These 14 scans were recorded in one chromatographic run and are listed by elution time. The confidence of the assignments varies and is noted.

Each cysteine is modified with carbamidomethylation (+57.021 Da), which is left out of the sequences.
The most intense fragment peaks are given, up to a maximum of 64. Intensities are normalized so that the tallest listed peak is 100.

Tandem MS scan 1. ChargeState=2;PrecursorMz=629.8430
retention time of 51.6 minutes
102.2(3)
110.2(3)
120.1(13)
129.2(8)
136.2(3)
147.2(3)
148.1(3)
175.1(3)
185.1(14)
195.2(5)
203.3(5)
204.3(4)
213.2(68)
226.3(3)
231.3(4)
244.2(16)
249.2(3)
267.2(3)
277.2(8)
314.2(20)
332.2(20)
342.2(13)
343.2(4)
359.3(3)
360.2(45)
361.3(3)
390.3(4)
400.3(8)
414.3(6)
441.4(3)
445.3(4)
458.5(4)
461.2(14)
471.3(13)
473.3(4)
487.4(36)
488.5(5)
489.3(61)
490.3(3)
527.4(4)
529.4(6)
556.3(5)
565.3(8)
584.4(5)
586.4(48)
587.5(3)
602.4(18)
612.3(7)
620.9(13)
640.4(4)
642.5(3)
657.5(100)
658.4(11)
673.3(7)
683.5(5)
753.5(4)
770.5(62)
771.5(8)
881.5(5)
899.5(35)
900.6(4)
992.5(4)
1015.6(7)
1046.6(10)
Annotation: 657.5 [y6]; 213.2 [b2]; 770.5 [y7]; 489.3 [b4]; 586.4 [y5]; 360.2 [b3]; 487.4 [y4]; 899.5 [y8]; 332.2 [a3]; 602.4 [b5]; 244.2 [y2]; 461.2 [a4]; 185.1 [a2]; 620.9 [parent-H2O^2]; 471.3 [b4-H2O]; 342.2 [b3-H2O]; 120.1 [imm. F]; 658.4 [y6 13C]; 1046.6 [y9]; 129.2 [y1-H2O]; 771.5 [y7 13C]; 400.3 [y3]; 673.3 [b6]; 1015.6 [b9]; 195.2 [b2-H2O]; 488.5 [y4 13C]; 881.5 [y8-H2O]; 584.4 [b5-H2O]; 900.6 [y8 13C]; 640.4 [y6-NH3]; 753.5 [y7-NH3]; 147.2 [y1]; 587.5 [y5 13C]; 490.3 [b4 13C]; 361.3 [b3 13C]; 226.3 [y2-H2O]
Rank 1: [Delta:H(2)C(2)]-EGFELAVSRPK, probability 35%
Neutral mass: 1257.671 Da

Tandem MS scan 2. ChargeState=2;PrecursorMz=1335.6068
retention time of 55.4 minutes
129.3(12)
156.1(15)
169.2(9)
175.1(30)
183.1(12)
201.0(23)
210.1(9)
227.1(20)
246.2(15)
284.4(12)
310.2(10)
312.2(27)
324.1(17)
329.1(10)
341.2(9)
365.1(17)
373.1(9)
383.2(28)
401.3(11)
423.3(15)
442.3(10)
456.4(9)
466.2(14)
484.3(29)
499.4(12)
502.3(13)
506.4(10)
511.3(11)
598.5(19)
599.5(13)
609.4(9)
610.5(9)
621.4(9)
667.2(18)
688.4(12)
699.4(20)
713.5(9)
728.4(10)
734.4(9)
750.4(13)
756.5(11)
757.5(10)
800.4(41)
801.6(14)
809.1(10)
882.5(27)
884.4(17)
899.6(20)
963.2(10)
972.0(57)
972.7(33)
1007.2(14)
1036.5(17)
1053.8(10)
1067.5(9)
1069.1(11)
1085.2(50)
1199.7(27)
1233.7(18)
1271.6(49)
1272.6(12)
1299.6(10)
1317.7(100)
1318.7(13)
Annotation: 972.0 [y17^2]; 1085.2 [y19^2]; 800.4 [y7]; 175.1 [y1]; 484.3 [b4-H2O]; 383.2 [y3 or b3-H2O]; 312.2 [b2-H2O]; 1199.7 [y10]; 882.5 [y8-NH3]; 699.4 [y6]; 899.6 [y8]; 598.5 [y5]; 1036.5 [y9]; 365.1 [y3-H2O]; 246.2 [y2]; 801.6 [y7 13C]; 502.3 [b4]; 511.3 [y4]; 401.3 [b3]; 728.4 [b6]; 373.1 [a3]
Rank 1: [Acetyl]-WTATPEPVEDTSDYHVTTSQHAR, probability 85%
Chemical formula: C115H168N32O42 | Calculated mass: 2669.1994 Da | Neutral mass: 2669.199 Da

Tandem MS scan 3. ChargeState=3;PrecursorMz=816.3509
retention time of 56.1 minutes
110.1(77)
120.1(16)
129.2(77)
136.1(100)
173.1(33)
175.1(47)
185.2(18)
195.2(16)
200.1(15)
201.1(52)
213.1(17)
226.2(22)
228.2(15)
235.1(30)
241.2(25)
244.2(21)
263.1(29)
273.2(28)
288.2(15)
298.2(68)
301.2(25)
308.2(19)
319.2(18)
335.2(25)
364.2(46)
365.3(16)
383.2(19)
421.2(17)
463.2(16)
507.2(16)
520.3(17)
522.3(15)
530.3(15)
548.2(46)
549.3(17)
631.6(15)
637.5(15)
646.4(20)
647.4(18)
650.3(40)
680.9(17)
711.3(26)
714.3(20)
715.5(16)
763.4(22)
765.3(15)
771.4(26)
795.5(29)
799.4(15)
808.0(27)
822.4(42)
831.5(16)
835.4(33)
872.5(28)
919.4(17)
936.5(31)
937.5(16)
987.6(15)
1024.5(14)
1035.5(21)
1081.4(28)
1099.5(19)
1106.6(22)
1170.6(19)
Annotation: 136.1 [imm. Y]; 175.1 [y1]; 1081.4 [y18^2]; 335.2 [y2]; 646.4 [y5]; 831.5 [y7]; 799.4 [b14-H2O^2]; 200.1 [a2 or b4^2]; 228.2 [b2]; 1024.5 [y17^2]
Rank 1: QVGNVTQSCEYDAYANPVDCR with an M+1 precursor, probability 50%
Neutral mass: 2446.031 Da (M+1 peak)

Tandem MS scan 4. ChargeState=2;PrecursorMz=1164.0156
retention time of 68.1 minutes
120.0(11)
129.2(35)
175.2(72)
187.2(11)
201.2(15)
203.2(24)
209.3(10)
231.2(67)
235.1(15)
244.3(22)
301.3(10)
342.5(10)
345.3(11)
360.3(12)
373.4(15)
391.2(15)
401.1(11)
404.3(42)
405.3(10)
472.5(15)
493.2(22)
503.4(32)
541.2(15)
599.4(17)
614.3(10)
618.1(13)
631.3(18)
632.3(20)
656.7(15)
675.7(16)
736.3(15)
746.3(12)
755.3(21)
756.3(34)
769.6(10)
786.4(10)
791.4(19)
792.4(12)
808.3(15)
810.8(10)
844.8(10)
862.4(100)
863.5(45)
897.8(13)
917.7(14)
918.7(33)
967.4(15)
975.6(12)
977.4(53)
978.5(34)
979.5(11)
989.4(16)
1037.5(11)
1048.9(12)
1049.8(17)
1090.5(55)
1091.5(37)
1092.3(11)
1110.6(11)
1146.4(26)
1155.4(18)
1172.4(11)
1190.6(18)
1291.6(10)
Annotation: 862.4 [y7]; 175.2 [y1]; 231.2 [b2]; 1090.5 [y9]; 977.4 [y8]; 863.5 [y7 13C]; 404.3 [y3]; 1091.5 [y9 13C]; 978.5 [y8 13C]; 503.4 [y4]; 203.2 [a2]; 493.2 [b4]; 791.4 [y6]; 631.3 [y5]; 736.3 [b6]; 792.4 [y6 13C]; 975.6 [y17^2]; 1048.9 [y18^2]; 1037.5 [b9]; 120.0 [imm. F]; 405.3 [y3 13C]
Rank 1: TEFDKDN[Ammonia-loss]GFTVLDACQVNDR, probability 65%
Neutral mass: 2326.017 Da

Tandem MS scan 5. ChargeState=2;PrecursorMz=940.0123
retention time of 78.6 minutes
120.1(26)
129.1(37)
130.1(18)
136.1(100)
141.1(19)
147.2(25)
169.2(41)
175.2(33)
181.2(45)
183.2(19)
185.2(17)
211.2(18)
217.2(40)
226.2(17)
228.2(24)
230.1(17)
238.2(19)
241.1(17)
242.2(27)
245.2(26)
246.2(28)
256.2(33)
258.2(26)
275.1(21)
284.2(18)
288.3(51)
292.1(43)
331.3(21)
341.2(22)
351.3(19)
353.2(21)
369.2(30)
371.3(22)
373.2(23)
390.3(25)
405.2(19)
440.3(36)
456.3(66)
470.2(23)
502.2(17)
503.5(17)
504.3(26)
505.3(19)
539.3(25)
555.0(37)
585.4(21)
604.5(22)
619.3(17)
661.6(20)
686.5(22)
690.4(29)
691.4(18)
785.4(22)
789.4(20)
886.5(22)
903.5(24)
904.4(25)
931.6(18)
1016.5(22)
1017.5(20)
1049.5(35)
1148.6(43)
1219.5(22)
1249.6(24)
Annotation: 456.3 [y4]; 1148.6 [y10]; 292.1 [b2]; 129.1 [y1-H2O]; 1049.5 [y9]; 246.2 [y2]; 147.2 [y1]; 228.2 [y2-H2O]; 686.5 [y6]; 371.3 [b3-H2O]; 886.5 [y8]; 341.2 [y3-H2O]; 1219.5 [y11]; 785.4 [y7]; 585.4 [y5]; 275.1 [b2-NH3]
Rank 1: YQPASLAVYTVTQ[Deamidated]PIVK, probability 99%
Chemical formula: C88H139N19O26 | Calculated mass: 1878.0139 Da | Source protein: Uncharacterized protein (SPN3US_0160, G5DEQ3) | Neutral mass: 1878.010 Da

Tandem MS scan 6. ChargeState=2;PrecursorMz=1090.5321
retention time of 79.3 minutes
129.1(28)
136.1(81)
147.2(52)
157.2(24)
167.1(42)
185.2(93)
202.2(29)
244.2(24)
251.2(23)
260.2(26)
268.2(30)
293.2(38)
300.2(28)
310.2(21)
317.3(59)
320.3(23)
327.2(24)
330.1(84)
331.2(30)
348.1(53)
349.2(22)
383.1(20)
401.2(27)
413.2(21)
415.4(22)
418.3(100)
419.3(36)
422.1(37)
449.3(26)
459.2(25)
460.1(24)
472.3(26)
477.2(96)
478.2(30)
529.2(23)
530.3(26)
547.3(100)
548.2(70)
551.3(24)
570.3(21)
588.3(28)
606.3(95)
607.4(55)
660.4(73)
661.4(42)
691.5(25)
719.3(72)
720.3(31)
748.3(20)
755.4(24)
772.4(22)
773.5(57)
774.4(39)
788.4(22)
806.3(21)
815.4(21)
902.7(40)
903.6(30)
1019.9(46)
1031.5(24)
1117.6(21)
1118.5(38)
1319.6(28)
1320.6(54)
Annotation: 418.3 [y4]; 547.3 [y5]; 136.1 [imm. Y]; 660.4 [y6]; 317.3 [y3]; 773.5 [y7]; 147.2 [y1]; 902.7 [y8]; 1118.5 [y10]; 419.3 [y4 13C]; 129.1 [y1-H2O]; 1319.6 [y12]; 300.2 [y3-NH3]; 401.2 [y4-NH3]; 472.3 [b5-H2O]; 530.3 [y5-NH3]; 260.2 [y2]; 755.4 [y7-H2O]; 1031.5 [y9]; 327.2 [b4]; 772.4 [y14-H2O^2]; 748.3 [b7]
Rank 1: AAPSYEELSNSQ[Deamidated]ELLETGIK, probability 65%; AAPSYEELSN[Deamidated]SQELLETGIK, probability 25%
The site of the modification is ambiguous.
Neutral mass: 2179.050 Da

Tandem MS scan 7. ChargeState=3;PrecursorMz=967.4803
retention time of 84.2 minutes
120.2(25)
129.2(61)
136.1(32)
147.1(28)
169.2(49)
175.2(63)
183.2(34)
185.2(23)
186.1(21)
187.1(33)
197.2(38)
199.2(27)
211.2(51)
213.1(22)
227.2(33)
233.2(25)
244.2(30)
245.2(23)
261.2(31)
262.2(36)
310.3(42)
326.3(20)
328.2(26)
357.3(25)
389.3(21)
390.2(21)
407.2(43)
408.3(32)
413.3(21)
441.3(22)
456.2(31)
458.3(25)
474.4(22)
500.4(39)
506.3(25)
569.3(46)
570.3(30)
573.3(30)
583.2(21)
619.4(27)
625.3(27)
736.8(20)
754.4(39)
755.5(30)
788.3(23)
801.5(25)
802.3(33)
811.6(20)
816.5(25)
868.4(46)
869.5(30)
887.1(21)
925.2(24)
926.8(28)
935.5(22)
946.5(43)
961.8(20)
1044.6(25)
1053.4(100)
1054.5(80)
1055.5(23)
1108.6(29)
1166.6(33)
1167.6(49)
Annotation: 1054.5 [y9]; 175.2 [y1]; 211.2 [b2]; 1167.6 [y10]; 569.3 [b5]; 407.2 [y3]; 310.3 [b3]; 754.4 [y6]; 183.2 [a2]; 1166.6 [y20^2]; 136.1 [imm. Y]; 869.5 [y7]; 801.5 [b7-H2O]; 506.3 [y4]; 120.2 [imm. F]; 1055.5 [y9 13C]; 441.3 [b4]; 389.3 [y3-H2O]; 413.3 [a4]; 961.8 [parent-H2O^3]
Rank 1: IPVMQYSVKDENDTLLGQN[Deamidated]TFVMTR, probability 45%; IPVMQYSVKDENDTLLGQNTFVMTR with an M+1 precursor, probability 20%; IPVMQYSVKDENDTLLGQ[Deamidated]NTFVMTR, probability 15%; IPVMQYSVKDEN[Deamidated]DTLLGQNTFVMTR, probability 10%
A deamidated peptide is hard to tell from a heavier isotope of the unmodified one.
Source protein: Putative virion structural protein 2 (SPN3US_0048, G5DEE1) | Neutral mass: 2899.419 Da

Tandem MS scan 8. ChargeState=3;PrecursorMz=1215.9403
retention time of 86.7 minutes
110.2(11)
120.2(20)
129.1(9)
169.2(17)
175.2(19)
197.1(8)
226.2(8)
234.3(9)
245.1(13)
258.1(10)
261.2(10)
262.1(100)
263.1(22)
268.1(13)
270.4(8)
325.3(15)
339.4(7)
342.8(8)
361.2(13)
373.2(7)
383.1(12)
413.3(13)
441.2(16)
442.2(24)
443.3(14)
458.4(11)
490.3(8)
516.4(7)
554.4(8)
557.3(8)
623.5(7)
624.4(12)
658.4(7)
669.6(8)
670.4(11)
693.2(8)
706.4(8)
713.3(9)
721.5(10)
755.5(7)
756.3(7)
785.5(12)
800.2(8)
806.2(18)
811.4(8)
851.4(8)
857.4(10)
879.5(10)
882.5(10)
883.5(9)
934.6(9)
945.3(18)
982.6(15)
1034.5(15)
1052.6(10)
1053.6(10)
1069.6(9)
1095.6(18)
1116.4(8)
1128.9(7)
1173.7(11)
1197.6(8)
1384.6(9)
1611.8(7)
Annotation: 262.1 [b2]; 120.2 [imm. F]; 175.2 [y1]; 1095.6 [y28^3]; 806.2 [y13^2]; 441.2 [y3]; 982.6 [y7]; 361.2 [b3]; 245.1 [b2-NH3]; 110.2 [imm. H]; 458.4 [b4]; 879.5 [y14^2]; 1384.6 [y11]; 234.3 [a2]; 1116.4 [y18^2]; 557.3 [b5]; 554.4 [y4]; 658.4 [y16^3]; 755.5 [b14^2]
Rank 1: FNVPVADADLEKLPYITFPEGSEEHKYLHER with an M+2 precursor, probability 90%
Chemical formula: C167H247N41O51 | Calculated mass: 3642.7995 Da | Neutral mass: 3644.799 Da (M+2 peak)

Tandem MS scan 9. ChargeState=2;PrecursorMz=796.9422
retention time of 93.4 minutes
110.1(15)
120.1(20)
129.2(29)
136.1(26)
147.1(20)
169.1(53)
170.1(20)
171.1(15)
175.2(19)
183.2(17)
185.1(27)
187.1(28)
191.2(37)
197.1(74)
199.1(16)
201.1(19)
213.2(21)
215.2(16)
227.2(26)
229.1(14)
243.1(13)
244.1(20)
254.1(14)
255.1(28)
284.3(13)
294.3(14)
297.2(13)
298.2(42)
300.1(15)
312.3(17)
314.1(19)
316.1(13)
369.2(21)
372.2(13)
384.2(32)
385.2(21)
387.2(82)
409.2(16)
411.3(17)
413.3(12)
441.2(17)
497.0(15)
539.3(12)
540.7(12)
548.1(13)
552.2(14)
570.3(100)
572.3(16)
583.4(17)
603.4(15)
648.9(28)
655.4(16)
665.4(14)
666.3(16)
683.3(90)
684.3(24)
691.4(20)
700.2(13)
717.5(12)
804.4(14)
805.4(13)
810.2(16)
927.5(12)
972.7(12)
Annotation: 570.3 [b5]; 683.3 [b6]; 387.2 [y4]; 191.2 [y2]; 384.2 [b3]; 255.1 [b2]; 227.2 [a2]; 369.2 [y4-H2O]; 441.2 [b4]; 583.4 [y6]; 655.4 [a6]; 665.4 [b6-H2O]; 552.2 [b5-H2O]; 413.3 [a4]
Rank 1: [Delta:H(2)C(2)]-EVEGELLITPVPVTA, probability 90%
Calculated mass: 1591.8709 Da | Source protein: Uncharacterized protein (SPN3US_0108, G5DEK1) | Neutral mass: 1591.870 Da

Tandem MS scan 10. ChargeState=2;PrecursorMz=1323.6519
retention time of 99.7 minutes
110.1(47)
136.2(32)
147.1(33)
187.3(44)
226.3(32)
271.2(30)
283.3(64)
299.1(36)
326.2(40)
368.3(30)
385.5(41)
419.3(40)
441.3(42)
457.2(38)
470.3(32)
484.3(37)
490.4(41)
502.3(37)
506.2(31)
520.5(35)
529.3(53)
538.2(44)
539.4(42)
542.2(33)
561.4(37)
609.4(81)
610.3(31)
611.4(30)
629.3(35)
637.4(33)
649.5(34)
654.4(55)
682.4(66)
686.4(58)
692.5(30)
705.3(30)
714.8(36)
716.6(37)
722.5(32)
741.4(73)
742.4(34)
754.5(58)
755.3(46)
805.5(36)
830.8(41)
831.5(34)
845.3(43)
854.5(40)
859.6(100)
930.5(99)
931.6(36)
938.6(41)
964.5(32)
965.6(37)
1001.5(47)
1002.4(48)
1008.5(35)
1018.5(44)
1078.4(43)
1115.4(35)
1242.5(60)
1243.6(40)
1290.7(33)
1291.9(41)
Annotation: 930.5 [b8]; 609.4 [b5]; 741.4 [y7]; 110.1 [imm. H]; 1001.5 [b9]; 538.2 [b4]; 441.3 [b3]; 854.5 [y8]; 931.6 [b8 13C]; 299.1 [a2]; 742.4 [y7 13C]; 1290.7 [b12]; 147.1 [y1]; 722.5 [b6]; 610.3 [b5 13C]
Rank 1: YYNPAIHAAAFALPQ[Deamidated]YLHDALSAQ, probability 70%; YYNPAIHAAAFALPQYLHDALSAQ[Deamidated], probability 15%
The site of the modification is ambiguous.
Neutral mass: 2645.289 Da

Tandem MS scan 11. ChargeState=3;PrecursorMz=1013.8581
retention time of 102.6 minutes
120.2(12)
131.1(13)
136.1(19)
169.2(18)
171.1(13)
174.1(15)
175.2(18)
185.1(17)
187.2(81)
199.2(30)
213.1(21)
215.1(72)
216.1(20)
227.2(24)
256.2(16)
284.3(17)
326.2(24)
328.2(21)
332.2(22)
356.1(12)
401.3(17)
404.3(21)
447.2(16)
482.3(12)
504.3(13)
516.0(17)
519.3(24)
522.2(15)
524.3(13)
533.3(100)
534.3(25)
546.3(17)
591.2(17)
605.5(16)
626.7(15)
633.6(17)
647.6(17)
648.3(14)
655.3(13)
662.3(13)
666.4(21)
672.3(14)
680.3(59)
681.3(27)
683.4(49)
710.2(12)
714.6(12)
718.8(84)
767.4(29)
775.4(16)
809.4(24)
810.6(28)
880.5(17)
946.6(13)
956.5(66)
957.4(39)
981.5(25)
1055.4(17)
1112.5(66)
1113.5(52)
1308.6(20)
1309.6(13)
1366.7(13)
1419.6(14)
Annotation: 718.8 [b13^2]; 683.4 [b12^2]; 199.2 [a2]; 767.4 [y7]; 981.5 [y9]; 227.2 [b2]; 519.3 [y5]; 666.4 [y6]; 404.3 [y4]; 136.1 [imm. Y]; 591.2 [b10^2]; 880.5 [y8]; 775.4 [b14^2]; 174.1 [y3^2]; 1419.6 [y13 or b13-NH3]; 120.2 [imm. F]
Rank 1: ILYDDAEHHSIAALAPDLLTITFN[Deamidated]GLSK, probability 98%
Chemical formula: C138H215N33O44 | Calculated mass: 3038.5601 Da | Neutral mass: 3038.552 Da

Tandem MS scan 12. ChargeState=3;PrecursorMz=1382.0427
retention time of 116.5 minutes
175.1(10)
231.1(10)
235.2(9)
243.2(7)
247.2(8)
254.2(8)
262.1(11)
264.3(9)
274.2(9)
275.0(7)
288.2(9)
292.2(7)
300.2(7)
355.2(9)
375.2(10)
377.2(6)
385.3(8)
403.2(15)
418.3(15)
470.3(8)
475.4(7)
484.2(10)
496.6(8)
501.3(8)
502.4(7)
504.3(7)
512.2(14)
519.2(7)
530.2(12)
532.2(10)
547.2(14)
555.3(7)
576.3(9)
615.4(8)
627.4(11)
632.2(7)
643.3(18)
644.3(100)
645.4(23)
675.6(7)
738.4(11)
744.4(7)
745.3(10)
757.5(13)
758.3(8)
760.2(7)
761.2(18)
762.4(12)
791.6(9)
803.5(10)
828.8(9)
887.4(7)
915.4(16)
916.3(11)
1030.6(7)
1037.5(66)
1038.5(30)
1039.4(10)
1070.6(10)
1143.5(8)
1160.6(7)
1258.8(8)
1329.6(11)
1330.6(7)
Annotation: 1037.5 [y9]; 1038.5 [y9 13C]; 761.2 [b6-NH3]; 403.2 [b3-NH3]; 757.5 [b13^2]; 627.4 [y11^2]; 1329.6 [b11]; 803.5 [y7]; 175.1 [y1]; 532.2 [b4-NH3]; 264.3 [a2]; 274.2 [b2-H2O]; 288.2 [y2]; 576.3 [y5]; 501.3 [y4-H2O]; 519.2 [y4]; 292.2 [b2]; 760.2 [b6-H2O]; 1330.6 [b11 13C]
Rank 1: QYQENDLPDLIALHDRPFLLILDGVTDPHNLGACLR with an M+2 precursor, probability 90%
Chemical formula: C184H289N51O56S | Calculated mass: 4141.1055 Da | Neutral mass: 4143.106 Da (M+2 peak)

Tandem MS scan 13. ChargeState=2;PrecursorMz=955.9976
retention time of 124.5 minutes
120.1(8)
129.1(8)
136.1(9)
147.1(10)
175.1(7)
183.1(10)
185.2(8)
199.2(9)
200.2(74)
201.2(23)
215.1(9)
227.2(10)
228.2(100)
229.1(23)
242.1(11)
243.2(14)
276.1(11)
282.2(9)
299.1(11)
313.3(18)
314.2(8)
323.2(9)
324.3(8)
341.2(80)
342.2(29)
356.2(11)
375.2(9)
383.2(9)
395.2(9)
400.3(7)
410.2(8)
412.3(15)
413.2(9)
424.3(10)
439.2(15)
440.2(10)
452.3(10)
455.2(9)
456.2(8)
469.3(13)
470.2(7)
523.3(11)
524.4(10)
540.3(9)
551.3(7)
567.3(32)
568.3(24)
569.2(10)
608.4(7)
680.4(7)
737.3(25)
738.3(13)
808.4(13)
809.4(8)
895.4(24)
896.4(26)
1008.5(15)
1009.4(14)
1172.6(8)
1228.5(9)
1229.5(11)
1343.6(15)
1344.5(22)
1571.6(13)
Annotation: 228.2 [b2]; 341.2 [b3]; 200.2 [a2]; 567.3 [y5]; 737.3 [y7]; 895.4 [y9]; 1344.5 [b14]; 313.3 [a3]; 1343.6 [y13]; 1008.5 [y10]; 412.3 [b4]; 439.2 [y3]; 738.3 [y7 13C]; 808.4 [y8]; 469.3 [b5]; 276.1 [y2]; 147.1 [y1]; 395.2 [b4-NH3]; 540.3 [a6]; 1228.5 [y12]; 136.1 [imm. Y]; 323.2 [b3-H2O]; 129.1 [y1-H2O]; 809.4 [y8 13C]; 680.4 [y6]; 551.3 [b6-NH3]
Rank 1: NLIAGVN[Deamidated]GYISAGIGAYEK, probability 65%
Neutral mass: 1909.981 Da

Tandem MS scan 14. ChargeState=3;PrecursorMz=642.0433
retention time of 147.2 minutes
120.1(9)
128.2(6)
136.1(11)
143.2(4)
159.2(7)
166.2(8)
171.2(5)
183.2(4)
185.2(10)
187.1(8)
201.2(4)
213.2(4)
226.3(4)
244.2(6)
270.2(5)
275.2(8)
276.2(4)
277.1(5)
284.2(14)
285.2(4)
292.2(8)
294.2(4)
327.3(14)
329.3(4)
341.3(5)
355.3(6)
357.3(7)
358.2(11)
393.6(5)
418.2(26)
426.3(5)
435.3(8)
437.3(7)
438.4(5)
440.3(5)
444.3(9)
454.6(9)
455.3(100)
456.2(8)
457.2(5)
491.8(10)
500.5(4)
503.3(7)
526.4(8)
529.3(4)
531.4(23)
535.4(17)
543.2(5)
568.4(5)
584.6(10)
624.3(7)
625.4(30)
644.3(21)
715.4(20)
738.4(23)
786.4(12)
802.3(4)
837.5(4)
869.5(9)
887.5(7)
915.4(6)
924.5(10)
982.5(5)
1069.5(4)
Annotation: 455.3 [y4]; 625.4 [y6]; 418.2 [b3]; 531.4 [b4]; 738.4 [y7]; 644.3 [b5]; 715.4 [b6]; 535.4 [b10-H2O^2]; 786.4 [b7]; 358.2 [y3]; 491.8 [b9-H2O^2]; 924.5 [y9]; 120.1 [imm. F]; 444.3 [b8^2]; 869.5 [b8-H2O]; 275.2 [a2]; 456.2 [y4 13C]; 887.5 [b8]; 437.3 [y4-H2O]; 503.3 [a4]; 244.2 [y2-NH3]; 128.2 [a1]; 341.3 [y3-NH3]; 568.4 [y5]; 982.5 [b9-H2O]; 837.5 [y8]
Rank 1: [Acetyl]-LFDIIAATLSVLGIPPNK, probability 85%
Chemical formula: C91H150N20O25 | Calculated mass: 1923.1081 Da | Neutral mass: 1923.108 Da

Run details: Sample species: Salmonella phage SPN3US. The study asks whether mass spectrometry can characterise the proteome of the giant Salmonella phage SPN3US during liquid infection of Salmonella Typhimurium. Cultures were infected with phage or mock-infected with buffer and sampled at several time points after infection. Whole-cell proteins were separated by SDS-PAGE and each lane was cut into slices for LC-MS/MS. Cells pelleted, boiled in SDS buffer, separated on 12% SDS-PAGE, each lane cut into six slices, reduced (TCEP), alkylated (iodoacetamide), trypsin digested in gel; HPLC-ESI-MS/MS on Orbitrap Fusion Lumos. Conditions of this sample: material: cells; medium: M9CA medium with glucose. Protease for the digest: trypsin. Spectrometer: Orbitrap Fusion Lumos. Fragment tolerance: 0.5 m/z.